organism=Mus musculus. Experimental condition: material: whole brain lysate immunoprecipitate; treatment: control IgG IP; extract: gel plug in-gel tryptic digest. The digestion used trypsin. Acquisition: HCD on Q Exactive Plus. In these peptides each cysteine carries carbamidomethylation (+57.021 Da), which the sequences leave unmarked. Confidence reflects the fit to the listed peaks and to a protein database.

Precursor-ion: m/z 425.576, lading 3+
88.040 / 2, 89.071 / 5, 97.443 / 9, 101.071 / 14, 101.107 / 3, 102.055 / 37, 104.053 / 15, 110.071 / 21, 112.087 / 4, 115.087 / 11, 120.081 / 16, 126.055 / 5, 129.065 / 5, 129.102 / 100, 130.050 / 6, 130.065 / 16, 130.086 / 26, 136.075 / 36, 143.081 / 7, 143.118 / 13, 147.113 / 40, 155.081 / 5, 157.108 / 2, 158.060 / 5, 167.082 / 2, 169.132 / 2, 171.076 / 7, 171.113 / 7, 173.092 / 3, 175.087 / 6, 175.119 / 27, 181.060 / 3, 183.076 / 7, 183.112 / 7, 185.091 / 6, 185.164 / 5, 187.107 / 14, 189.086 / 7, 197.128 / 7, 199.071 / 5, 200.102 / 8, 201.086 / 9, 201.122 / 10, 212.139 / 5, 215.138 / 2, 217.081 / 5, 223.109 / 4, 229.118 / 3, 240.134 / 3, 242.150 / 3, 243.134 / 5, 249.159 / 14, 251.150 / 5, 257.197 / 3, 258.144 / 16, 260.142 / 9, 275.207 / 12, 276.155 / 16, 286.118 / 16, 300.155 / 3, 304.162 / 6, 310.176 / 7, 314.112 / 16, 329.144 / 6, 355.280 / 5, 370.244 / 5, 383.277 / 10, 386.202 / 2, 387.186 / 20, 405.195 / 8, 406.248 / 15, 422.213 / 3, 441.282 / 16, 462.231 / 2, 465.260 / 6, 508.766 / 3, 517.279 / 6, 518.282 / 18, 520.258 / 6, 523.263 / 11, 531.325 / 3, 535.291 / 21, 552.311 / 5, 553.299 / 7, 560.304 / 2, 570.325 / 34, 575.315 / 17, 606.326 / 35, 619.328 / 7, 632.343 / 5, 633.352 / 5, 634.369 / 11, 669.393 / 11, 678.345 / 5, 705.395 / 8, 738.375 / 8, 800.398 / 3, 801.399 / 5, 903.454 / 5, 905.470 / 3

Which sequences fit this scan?
1) KLQAEVAEMKK 99%

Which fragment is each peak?
101.071 [imm Q], 101.107 [a1], 102.055 [imm E], 104.053 [imm M], 129.102 [y1-H2O], 130.086 [y1-NH3], 147.113 [y1], 212.139 [b4-H2O++], 257.197 [y2-H2O], 275.207 [y2], 300.155 [int(AEV)], 329.144 [int(QAE)], 370.244 [b3], 406.248 [y3], 441.282 [b4], 517.279 [y4-H2O], 535.291 [y4], 552.311 [b5-H2O], 553.299 [b5-NH3], 570.325 [b5], 606.326 [y5], 669.393 [b6], 705.395 [y6], 905.470 [y8]

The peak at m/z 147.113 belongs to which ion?
At m/z 147.113 the ion is y1, which denotes the last residue (K), charge 1+.

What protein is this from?
Kinesin-like protein KIF21B (Kif21b, Q9QXL1), residues 748 to 758.

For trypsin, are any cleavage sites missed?
2 skipped, after K1 and K10.